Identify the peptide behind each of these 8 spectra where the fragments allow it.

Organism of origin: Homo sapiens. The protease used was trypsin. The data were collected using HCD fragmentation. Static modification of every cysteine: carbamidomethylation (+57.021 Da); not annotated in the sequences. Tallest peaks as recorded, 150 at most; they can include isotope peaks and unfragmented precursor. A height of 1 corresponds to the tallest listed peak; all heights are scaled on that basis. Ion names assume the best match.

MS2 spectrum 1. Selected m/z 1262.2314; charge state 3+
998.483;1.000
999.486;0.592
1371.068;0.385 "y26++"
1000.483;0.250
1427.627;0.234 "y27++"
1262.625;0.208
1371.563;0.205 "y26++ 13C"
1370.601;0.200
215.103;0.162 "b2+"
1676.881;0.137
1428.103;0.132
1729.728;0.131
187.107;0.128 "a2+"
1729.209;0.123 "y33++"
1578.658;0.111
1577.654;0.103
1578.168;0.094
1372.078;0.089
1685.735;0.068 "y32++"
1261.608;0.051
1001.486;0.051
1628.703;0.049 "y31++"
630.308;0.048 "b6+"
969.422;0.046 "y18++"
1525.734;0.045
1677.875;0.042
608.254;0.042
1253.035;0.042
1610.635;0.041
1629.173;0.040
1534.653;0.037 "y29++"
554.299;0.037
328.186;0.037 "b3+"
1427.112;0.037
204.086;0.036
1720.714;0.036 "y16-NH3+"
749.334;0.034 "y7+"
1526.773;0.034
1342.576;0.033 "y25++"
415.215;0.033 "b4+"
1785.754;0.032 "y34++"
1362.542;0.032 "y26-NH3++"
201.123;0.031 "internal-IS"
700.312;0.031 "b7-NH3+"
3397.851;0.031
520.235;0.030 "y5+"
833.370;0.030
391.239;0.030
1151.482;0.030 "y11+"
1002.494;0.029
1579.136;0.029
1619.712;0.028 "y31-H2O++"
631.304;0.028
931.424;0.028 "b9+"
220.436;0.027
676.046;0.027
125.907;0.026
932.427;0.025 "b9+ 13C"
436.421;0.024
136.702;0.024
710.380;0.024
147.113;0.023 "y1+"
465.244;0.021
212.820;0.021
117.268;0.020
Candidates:
1. DVISNTSDVIGTCEAADVAQ(deam)KVDEDSAEDTQSNDGK 80%
2. DVISNTSDVIGTCEAADVAQKVDEDSAEDTQ(deam)SNDGK 5%
The doubt is over which residue is modified.
Source protein: STE20-like serine/threonine-protein kinase (SLK, Q9H2G2)
Taxon: Homo sapiens

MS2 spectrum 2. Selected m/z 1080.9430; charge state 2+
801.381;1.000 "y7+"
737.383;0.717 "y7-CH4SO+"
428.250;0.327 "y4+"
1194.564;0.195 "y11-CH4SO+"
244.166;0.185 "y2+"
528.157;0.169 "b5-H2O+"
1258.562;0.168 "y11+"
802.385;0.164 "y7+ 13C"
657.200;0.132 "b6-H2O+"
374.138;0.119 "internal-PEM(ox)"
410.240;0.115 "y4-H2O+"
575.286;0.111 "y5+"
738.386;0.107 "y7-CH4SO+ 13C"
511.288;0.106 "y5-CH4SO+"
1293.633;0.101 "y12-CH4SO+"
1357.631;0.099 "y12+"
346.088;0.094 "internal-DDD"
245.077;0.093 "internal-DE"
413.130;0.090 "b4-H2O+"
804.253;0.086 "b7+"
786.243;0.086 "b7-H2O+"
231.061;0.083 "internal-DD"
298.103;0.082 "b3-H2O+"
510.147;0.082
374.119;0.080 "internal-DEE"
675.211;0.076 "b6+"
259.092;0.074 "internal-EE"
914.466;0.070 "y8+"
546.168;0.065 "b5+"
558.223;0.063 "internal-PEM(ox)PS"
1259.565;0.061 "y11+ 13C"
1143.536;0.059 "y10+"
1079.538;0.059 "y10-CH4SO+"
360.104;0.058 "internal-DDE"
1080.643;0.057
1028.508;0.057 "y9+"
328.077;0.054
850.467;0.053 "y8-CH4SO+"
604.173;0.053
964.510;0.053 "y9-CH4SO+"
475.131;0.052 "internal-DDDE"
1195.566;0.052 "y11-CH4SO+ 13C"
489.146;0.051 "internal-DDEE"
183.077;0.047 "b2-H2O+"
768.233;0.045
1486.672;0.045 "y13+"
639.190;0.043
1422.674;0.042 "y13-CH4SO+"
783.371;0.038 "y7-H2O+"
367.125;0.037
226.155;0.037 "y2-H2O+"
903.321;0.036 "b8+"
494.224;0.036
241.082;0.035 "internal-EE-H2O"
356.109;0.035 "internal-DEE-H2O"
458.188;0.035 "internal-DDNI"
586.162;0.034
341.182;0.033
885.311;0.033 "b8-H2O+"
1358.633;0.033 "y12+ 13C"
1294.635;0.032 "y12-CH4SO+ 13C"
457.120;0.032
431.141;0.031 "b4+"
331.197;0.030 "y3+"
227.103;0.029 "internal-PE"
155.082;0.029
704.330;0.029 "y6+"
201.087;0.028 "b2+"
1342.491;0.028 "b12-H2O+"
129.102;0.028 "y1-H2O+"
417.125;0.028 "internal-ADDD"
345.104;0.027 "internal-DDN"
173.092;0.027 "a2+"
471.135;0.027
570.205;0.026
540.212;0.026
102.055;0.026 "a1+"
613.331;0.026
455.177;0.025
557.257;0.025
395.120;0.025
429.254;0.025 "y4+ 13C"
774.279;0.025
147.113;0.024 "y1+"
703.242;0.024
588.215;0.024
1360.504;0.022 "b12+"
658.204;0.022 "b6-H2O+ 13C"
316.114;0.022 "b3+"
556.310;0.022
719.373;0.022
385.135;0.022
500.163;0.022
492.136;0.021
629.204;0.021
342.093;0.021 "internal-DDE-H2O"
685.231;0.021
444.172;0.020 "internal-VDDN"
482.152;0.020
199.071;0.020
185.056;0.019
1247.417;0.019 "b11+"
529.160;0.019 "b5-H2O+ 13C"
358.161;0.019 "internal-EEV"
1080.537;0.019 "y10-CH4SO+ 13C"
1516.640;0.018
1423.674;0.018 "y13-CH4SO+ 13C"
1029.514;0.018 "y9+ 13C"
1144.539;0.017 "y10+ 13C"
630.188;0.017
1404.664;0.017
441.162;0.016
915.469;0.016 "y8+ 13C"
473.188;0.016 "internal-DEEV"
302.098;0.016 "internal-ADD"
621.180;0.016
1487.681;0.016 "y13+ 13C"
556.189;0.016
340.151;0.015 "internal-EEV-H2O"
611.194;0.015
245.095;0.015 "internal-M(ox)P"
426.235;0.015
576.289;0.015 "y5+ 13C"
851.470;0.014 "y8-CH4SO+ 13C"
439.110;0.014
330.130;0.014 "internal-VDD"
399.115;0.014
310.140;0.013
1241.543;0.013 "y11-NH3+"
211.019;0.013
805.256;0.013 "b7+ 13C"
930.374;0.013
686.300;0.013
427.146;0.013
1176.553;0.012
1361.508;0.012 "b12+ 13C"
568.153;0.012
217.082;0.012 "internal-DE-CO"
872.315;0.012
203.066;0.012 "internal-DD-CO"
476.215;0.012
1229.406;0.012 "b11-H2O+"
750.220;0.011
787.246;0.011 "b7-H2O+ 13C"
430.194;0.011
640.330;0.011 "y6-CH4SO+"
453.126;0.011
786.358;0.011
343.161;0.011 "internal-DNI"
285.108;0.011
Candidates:
1. EADDDEEVDDNIPEM(ox)PSPK 99%
Calculated monoisotopic mass: 2159.8689 Da
Source protein: DNA (cytosine-5)-methyltransferase 1 (DNMT1, P26358)
Taxon: Homo sapiens

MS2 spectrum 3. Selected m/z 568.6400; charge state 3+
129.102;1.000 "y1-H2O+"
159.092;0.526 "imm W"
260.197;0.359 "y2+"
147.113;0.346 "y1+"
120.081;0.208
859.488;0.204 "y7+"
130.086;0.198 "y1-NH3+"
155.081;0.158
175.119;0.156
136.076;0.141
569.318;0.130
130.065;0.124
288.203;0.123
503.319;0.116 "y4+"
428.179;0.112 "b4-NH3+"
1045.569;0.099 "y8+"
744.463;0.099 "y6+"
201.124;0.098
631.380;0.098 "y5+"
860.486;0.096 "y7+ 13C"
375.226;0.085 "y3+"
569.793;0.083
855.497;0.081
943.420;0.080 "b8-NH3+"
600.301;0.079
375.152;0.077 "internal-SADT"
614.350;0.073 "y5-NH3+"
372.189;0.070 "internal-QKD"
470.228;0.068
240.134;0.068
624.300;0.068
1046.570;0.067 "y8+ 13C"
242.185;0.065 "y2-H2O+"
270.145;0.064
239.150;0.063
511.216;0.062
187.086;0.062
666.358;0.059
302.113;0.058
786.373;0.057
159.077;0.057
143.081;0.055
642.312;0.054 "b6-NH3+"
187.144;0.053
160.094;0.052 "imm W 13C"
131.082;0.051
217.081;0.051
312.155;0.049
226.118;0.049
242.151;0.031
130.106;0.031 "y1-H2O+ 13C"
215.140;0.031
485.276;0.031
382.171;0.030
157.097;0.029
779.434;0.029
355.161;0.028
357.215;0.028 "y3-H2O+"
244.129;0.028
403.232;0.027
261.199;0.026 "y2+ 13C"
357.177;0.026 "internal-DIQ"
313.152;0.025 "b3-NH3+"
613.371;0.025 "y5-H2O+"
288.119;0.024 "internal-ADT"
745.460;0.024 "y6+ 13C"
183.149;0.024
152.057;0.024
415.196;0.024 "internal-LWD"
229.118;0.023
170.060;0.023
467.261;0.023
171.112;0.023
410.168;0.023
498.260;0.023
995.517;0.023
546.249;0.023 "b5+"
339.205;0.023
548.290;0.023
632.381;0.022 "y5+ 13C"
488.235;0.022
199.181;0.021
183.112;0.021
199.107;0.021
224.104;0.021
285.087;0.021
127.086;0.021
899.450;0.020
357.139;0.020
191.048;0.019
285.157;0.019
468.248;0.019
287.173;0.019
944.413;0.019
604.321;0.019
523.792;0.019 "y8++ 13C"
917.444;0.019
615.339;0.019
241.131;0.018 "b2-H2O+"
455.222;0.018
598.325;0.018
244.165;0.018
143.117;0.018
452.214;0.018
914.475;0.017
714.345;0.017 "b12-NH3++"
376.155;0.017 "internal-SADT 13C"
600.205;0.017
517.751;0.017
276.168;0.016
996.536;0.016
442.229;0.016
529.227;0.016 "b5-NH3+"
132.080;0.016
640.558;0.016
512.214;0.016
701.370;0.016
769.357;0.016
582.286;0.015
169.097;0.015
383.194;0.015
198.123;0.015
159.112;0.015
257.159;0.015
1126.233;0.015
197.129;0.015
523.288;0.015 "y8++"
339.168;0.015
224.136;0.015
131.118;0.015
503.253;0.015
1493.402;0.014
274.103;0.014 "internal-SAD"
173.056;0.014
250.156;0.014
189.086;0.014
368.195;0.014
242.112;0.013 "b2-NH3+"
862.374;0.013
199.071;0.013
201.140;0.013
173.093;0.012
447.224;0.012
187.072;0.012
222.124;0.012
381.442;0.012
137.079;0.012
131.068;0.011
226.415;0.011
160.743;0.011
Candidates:
1. (carb)-KSADTLWDIQKDLK 99%
Calculated monoisotopic mass: 1702.8890 Da
Source protein: L-lactate dehydrogenase B chain (LDHB, P07195)
Taxon: Homo sapiens

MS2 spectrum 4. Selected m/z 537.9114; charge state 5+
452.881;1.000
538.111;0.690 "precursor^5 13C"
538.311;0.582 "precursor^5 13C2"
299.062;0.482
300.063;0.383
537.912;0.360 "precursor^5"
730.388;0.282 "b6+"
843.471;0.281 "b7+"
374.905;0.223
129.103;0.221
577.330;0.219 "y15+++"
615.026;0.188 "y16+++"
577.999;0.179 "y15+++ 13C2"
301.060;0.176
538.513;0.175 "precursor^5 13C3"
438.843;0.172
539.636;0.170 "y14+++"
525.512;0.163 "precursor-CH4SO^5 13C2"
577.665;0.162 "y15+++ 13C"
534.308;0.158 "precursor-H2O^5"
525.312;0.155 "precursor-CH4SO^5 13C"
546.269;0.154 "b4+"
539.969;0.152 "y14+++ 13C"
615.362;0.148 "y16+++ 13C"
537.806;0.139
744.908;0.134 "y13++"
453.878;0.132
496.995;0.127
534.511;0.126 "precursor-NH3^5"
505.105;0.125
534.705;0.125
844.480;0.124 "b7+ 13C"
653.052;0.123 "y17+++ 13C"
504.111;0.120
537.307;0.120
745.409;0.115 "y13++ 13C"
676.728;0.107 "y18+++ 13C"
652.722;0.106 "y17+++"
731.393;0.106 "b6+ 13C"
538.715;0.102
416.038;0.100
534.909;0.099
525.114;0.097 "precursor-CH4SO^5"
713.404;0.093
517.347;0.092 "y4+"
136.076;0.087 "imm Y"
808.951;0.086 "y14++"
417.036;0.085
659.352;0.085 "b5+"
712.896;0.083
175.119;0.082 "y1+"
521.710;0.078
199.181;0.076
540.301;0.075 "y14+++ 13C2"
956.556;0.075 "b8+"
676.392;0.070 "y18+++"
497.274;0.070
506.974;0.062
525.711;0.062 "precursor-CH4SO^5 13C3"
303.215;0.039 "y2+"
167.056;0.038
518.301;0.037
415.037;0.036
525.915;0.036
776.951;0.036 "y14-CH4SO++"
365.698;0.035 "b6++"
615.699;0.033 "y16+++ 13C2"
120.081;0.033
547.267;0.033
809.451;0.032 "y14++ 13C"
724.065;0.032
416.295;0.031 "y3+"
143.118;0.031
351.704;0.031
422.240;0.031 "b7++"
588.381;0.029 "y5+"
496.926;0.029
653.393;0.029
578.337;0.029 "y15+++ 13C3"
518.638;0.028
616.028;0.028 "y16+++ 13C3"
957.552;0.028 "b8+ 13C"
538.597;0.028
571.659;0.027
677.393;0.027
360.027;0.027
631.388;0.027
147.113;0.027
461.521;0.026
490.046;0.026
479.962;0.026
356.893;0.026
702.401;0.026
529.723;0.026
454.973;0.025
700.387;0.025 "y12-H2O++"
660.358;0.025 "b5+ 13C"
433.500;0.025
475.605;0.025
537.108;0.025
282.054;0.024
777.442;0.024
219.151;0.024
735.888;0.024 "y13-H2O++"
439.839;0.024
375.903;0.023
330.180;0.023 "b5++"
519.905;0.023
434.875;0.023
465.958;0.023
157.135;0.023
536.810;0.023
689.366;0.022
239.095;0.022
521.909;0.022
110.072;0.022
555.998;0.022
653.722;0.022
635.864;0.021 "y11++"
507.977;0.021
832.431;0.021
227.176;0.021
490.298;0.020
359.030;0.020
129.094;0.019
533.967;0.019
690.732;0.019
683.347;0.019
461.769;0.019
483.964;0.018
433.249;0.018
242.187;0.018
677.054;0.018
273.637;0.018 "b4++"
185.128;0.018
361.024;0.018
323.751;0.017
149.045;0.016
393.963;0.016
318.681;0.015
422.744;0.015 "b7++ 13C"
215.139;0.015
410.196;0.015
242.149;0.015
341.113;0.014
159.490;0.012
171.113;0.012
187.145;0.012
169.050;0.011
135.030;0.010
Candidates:
1. PRYELALILKAM(ox)QRPETAATLKR 99%
Calculated monoisotopic mass: 2684.5160 Da
Source protein: Small ribosomal subunit protein bS6m (MRPS6, P82932)
Taxon: Homo sapiens

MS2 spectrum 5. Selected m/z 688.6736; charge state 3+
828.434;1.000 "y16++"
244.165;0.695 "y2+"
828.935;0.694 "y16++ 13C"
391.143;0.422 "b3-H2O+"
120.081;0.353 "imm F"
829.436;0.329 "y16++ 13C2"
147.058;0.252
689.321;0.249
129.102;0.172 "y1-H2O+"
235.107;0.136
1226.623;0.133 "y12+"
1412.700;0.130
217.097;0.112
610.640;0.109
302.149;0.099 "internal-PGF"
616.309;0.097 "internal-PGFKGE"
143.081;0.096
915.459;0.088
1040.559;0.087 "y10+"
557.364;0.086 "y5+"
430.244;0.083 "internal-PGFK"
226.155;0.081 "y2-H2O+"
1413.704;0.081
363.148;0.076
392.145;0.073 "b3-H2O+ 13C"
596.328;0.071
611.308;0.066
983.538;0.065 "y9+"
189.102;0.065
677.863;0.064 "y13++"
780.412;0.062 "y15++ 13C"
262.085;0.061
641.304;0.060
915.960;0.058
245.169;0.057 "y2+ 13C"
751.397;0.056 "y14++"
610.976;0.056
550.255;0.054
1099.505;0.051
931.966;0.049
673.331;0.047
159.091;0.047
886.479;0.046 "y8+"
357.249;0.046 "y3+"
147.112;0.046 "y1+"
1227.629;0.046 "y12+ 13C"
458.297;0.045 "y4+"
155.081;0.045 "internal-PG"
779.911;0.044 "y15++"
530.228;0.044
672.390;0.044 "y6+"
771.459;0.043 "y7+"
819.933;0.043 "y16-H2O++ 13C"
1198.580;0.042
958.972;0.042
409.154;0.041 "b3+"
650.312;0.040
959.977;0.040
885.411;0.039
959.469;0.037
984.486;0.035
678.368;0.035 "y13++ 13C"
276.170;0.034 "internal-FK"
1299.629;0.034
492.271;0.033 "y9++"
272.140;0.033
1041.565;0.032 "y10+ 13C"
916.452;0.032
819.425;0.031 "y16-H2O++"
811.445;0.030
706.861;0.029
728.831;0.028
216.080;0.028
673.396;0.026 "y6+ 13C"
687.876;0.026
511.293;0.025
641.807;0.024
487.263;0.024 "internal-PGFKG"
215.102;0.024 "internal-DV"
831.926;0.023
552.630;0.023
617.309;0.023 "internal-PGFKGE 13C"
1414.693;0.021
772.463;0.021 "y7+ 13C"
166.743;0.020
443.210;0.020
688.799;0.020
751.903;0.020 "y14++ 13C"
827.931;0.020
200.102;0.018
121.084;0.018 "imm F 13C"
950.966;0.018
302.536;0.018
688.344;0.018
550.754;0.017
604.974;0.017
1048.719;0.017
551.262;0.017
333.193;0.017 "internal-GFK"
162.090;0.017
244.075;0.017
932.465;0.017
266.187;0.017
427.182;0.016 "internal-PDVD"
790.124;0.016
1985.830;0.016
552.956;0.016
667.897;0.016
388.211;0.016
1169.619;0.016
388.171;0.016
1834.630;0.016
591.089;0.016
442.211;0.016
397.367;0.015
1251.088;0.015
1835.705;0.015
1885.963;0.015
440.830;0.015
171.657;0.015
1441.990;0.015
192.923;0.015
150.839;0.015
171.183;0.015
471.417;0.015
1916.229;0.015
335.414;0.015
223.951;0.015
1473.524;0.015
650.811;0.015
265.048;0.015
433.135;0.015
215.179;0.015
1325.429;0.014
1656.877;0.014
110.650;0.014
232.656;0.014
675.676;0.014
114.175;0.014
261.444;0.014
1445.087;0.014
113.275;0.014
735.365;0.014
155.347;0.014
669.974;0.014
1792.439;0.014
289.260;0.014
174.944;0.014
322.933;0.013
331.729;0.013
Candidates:
1. (carb)-FSMPGFKGEGPDVDVTLPK 99%
Calculated monoisotopic mass: 2063.0034 Da
Source protein: Neuroblast differentiation-associated protein AHNAK (AHNAK, Q09666)
Taxon: Homo sapiens

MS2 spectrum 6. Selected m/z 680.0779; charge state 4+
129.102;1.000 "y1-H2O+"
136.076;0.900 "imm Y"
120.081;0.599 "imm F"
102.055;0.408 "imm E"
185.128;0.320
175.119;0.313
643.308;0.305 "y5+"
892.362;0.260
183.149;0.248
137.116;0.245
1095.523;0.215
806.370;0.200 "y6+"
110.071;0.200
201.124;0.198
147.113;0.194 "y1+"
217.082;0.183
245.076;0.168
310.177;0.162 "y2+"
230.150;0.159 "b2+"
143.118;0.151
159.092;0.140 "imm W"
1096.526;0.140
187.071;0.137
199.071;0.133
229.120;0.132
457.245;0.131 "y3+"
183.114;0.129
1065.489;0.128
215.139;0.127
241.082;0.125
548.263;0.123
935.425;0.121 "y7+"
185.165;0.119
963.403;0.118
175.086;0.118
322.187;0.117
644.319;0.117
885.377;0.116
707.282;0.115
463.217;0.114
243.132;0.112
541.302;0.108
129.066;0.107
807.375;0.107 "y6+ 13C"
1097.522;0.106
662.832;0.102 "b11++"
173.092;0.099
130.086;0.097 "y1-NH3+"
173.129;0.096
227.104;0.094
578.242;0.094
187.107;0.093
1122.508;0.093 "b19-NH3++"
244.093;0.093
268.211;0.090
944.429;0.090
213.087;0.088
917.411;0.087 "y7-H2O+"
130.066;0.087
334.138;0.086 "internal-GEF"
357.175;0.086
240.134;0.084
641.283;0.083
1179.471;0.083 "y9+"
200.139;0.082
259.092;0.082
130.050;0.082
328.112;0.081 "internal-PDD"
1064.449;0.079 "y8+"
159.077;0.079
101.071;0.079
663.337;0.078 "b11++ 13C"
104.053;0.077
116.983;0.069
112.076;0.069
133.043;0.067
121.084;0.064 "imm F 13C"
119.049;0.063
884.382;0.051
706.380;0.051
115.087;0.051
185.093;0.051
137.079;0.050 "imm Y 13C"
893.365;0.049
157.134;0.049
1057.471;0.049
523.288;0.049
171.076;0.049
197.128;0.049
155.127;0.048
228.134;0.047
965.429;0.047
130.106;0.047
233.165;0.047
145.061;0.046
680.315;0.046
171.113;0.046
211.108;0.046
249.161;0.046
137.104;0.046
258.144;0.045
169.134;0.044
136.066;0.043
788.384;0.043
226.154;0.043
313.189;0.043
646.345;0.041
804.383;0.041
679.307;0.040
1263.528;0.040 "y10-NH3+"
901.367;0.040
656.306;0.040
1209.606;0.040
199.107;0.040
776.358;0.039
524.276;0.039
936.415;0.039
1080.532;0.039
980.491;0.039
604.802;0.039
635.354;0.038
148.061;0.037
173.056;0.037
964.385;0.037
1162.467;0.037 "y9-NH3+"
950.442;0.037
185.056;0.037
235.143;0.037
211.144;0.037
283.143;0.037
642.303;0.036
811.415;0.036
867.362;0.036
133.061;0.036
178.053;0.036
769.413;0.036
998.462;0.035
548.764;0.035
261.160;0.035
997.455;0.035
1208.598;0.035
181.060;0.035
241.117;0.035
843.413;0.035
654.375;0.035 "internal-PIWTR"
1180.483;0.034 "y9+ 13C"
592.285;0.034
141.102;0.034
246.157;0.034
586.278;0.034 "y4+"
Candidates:
1. TKPIWTRNPDDITN(deam)EEYGEFYK 75%
2. TKPIWTRNPDDITNEEYGEFYK as its M+1 isotope 10%
3. another sequence or form 15%
The extra dalton could be deamidation or an isotope peak.
Source protein: Heat shock protein HSP 90-alpha (HSP90AA1, P07900)
Taxon: Homo sapiens

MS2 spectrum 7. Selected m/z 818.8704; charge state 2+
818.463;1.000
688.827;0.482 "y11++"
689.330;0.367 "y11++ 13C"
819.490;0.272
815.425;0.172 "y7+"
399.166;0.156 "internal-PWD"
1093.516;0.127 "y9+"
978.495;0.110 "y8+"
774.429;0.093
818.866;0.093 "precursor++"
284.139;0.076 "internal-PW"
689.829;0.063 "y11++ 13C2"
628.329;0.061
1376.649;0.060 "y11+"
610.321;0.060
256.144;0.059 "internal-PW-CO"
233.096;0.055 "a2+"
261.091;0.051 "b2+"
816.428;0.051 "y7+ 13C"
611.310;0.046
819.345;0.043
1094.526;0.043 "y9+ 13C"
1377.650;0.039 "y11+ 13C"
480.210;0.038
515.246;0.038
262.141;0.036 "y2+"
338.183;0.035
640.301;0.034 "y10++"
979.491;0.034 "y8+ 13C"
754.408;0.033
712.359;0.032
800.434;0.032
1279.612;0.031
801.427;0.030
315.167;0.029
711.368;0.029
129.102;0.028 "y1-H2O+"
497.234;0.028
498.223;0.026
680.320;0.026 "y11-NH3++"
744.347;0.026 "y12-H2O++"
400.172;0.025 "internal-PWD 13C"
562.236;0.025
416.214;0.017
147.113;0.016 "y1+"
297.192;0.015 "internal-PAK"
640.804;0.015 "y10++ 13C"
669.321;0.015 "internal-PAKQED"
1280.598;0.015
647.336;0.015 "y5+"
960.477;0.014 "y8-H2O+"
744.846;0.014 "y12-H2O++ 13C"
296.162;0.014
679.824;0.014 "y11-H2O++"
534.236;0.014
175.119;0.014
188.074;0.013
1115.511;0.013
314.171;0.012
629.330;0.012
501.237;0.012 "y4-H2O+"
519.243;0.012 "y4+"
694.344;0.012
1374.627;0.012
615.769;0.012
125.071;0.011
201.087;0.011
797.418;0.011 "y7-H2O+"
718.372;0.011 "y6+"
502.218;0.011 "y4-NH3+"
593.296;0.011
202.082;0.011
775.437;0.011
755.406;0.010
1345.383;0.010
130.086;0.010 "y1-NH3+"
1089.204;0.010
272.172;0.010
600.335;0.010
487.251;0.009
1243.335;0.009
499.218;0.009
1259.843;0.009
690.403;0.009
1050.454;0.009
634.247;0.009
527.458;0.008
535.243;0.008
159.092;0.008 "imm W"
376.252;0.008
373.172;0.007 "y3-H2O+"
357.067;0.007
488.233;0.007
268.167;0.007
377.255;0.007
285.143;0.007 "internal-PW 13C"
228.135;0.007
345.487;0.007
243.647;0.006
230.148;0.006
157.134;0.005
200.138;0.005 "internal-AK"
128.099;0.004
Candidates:
1. MEPWDYPAKQEDK 99%
Calculated monoisotopic mass: 1635.7239 Da
Source protein: Small ribosomal subunit protein mS34 (MRPS34, P82930)
Taxon: Homo sapiens

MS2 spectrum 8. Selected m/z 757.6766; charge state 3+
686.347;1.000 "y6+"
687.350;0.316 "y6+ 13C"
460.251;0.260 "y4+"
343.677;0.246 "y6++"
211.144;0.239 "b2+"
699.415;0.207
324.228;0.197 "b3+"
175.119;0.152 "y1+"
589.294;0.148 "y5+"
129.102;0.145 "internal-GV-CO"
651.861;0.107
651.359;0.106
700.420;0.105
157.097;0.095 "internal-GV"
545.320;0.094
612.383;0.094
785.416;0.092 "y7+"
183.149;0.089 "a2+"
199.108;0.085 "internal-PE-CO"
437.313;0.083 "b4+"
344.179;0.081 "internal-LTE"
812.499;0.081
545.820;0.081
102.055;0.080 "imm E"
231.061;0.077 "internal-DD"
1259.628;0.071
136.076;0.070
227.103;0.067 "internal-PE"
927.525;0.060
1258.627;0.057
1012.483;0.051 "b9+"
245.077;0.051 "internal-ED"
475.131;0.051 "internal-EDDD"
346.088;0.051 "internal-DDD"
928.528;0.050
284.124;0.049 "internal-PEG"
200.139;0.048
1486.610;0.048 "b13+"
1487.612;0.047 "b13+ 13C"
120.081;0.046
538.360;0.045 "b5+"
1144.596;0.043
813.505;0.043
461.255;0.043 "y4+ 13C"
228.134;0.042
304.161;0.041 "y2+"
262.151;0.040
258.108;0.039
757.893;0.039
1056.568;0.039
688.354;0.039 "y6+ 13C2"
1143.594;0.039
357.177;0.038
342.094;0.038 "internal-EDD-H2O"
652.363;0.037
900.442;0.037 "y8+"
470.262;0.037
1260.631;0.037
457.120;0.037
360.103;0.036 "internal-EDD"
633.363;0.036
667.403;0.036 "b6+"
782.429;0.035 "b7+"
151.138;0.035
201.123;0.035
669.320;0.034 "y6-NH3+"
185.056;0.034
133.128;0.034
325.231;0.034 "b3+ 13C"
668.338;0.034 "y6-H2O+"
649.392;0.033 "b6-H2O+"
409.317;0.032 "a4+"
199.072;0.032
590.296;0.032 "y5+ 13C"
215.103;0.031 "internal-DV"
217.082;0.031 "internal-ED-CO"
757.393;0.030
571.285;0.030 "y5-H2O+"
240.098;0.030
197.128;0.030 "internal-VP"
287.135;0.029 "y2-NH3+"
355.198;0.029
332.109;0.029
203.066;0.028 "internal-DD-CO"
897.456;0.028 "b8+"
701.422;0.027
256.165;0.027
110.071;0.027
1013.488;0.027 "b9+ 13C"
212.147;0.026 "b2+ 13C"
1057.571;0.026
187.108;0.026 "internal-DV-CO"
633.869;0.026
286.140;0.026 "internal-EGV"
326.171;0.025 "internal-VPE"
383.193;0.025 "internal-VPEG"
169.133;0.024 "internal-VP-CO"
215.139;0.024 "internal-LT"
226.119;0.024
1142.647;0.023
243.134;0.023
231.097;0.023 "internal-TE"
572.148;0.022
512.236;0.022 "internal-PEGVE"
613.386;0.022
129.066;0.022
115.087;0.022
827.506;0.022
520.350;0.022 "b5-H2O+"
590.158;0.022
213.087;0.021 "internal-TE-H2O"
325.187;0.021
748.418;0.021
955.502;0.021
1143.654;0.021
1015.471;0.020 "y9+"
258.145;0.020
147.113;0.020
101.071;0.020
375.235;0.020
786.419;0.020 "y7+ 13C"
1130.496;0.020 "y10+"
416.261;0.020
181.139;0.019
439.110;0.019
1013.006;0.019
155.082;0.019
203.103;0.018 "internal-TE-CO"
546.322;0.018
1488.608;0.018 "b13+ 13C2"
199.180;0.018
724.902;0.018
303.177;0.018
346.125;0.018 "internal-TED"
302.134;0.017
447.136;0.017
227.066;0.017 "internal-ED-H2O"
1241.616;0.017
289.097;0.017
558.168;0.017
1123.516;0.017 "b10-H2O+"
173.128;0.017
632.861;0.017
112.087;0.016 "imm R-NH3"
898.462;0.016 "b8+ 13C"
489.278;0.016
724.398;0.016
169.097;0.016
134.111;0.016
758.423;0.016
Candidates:
1. PLILTEDDDEDDDVPEGVER 99%
Calculated monoisotopic mass: 2270.0074 Da
Source protein: Tubulin-specific chaperone D (TBCD, Q9BTW9)
Taxon: Homo sapiens